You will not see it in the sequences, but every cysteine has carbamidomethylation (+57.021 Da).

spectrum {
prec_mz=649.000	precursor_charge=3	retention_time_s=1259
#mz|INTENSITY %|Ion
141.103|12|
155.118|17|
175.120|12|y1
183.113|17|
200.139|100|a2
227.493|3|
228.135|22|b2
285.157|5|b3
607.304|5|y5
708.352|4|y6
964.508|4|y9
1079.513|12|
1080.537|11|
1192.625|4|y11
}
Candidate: NIGIM(+15.99)AHIDAGKTTTTER
Confidence: 0.90
PTMs: oxidation on M5
Molecular formula: C80H137N25O29S
Calculated monoisotopic mass: 1943.9735 Da
Explained intensity: 68%
Bond coverage: 7 of 17
Observed mass: 1943.978 Da
Order not fixed by the main ion series: N1-I2, I4-H7, I8-D9, A10-K12, T14-E17

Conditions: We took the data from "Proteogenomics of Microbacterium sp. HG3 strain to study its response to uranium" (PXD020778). This one is from Microbacterium sp. Conditions of this sample: strain: HG3. Proteins were proteolysed with trypsin. The instrument in this experiment was Q Exactive HF.